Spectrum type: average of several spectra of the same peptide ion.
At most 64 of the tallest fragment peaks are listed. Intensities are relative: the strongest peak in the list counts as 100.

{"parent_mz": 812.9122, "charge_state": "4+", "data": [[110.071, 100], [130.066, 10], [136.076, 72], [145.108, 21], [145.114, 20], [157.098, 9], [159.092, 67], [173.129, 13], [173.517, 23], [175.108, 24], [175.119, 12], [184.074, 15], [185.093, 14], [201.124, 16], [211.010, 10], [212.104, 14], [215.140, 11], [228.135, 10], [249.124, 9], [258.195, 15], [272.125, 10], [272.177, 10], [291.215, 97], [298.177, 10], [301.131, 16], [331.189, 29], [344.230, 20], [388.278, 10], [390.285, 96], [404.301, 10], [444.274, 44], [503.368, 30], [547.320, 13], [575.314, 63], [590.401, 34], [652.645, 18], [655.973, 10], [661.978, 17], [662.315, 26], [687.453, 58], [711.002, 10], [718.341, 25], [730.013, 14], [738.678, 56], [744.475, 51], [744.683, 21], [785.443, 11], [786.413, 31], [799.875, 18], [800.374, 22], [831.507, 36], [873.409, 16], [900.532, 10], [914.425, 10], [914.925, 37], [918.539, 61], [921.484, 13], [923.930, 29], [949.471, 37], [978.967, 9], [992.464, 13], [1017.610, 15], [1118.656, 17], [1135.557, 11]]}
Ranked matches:
1) (itraq4)-WIMPNYWYHYFTHFTVSSGPSIVK(itraq4) (secure, 99%)
Intensity explained: 81%
Bonds covered: 21 of 23
Protein: Glideosome-associated protein 50 (GAP50, Q8I2X3)
Explained peaks: 110.071 [imm(H)], 136.076 [imm(Y)], 145.108 [intact tag], 157.098 [internal PS-CO], 159.092 [imm(W)], 173.129 [internal TV-CO], 185.093 [internal PS], 201.124 [internal TV], 212.104 [internal PN], 249.124 [internal FT], 291.215 [y1+], 298.177 [internal PSI], 301.131 [internal YH], 331.189 [b1+], 344.230 [y5++], 390.285 [y2+], 444.274 [b2+], 503.368 [y3+], 547.320 [a3+], 575.314 [b3+], 590.401 [y4+], 661.978 [b13+++], 662.315 [b13+++ 13C], 687.453 [y5+], 711.002 [b14+++], 718.341 [b9++], 744.475 [y6+], 744.683 [b15+++], 786.413 [b5+], 799.875 [b10++], 800.374 [b10++ 13C], 831.507 [y7+], 873.409 [b11++], 900.532 [y8-H2O+], 914.925 [b12-H2O++], 918.539 [y8+], 921.484 [a6+], 923.930 [b12++], 949.471 [b6+], 992.464 [b13++], 1017.610 [y9+], 1118.656 [y10+], 1135.557 [b7+]

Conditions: Taxon: Plasmodium falciparum. The experiment used HCD for fragmentation.